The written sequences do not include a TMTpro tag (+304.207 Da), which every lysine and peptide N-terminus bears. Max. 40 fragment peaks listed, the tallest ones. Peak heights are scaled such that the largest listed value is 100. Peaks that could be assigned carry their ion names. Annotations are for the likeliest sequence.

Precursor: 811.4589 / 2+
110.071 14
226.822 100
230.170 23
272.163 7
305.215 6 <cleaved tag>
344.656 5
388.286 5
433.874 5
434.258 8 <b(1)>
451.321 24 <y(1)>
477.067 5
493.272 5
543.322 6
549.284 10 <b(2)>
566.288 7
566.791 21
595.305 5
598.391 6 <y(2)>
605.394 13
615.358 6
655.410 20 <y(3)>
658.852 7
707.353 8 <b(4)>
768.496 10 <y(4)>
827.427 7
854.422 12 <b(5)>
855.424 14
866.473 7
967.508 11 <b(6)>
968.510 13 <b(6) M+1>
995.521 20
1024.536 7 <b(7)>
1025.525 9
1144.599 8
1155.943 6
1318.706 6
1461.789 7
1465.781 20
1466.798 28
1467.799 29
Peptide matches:
1) EDTGFIGFK | 0.99
Theoretical neutral mass: 1620.9009 Da
Error: +1.5 ppm
Matched intensity: 25%
Backbone bonds with an ion: 7 of 8
Observed mass: 1620.903 Da
Residues whose order the peaks leave open: T3-G4

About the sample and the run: Enzyme: trypsin. Mass spectrometer used: Orbitrap Fusion Lumos.